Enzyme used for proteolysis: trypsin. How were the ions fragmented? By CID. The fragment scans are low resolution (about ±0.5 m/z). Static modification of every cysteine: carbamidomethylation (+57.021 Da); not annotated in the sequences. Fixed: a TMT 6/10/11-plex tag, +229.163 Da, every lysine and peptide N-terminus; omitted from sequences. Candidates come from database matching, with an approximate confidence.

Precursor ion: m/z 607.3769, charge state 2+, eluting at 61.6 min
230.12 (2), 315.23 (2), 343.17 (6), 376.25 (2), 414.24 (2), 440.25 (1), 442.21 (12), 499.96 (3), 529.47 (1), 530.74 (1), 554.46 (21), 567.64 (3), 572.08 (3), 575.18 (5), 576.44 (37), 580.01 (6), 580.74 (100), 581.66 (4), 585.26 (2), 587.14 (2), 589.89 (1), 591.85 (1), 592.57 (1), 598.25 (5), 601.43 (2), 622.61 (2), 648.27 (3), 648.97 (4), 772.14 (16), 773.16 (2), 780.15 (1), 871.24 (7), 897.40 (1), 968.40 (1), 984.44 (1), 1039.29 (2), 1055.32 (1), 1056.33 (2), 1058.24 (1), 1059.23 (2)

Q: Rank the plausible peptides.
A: LVPATSVAAR
How sure: 0.99
Not ruled out: -

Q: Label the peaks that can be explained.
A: a1 = 315.23, b1 = 343.17, b2 = 442.21, y6-NH3 = 587.14, parent-H2O 2+ = 598.25, y8 = 772.14, y8 iso1 = 773.16, y9 = 871.24

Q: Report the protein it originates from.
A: Family with sequence similarity 98, member C (Fam98c, E9PYD1), residues 279 to 288.

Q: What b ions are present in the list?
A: b1 and b2.

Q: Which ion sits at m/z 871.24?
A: The ion at m/z 871.24 is y9, corresponding to the last 9 residues (VPATSVAAR), charge 1+.